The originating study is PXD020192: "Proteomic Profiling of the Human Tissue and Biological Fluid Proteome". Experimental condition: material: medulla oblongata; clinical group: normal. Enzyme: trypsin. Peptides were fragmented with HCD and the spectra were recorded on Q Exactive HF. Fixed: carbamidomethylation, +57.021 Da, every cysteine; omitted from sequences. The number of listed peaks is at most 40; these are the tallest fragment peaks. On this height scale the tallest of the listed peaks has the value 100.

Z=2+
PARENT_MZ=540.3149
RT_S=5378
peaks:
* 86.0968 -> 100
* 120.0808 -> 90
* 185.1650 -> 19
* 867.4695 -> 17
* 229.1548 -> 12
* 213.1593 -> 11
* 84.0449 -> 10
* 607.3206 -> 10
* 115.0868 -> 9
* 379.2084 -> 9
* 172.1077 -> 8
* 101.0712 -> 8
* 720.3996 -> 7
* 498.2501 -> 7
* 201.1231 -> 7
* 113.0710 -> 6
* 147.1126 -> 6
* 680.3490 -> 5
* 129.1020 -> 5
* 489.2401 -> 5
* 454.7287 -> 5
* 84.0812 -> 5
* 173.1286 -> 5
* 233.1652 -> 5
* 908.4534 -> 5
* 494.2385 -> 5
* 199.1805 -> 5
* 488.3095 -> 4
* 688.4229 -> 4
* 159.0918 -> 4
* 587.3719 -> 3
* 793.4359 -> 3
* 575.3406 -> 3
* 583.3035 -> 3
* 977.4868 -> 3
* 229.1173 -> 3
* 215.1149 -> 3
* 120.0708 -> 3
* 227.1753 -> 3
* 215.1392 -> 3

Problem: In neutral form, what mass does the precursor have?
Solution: The m/z less the proton mass (1.00728), all multiplied by 2, is 1078.615 Da.

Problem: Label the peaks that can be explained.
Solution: 86.0968 -> Imm-L/I | 120.0808 -> Imm-F | 185.1650 -> a2 | 867.4695 -> y7 | 213.1593 -> b2 | 607.3206 -> y5 | 379.2084 -> y3 | 720.3996 -> y6 | 201.1231 -> int LD-CO | 494.2385 -> y4 | 199.1805 -> int LL-CO | 229.1173 -> int LD | 227.1753 -> int LL

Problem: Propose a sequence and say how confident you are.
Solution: LVFLLDGFR
Confidence in the match: 0.99

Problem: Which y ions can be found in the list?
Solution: y3, y4, y5, y6 and y7.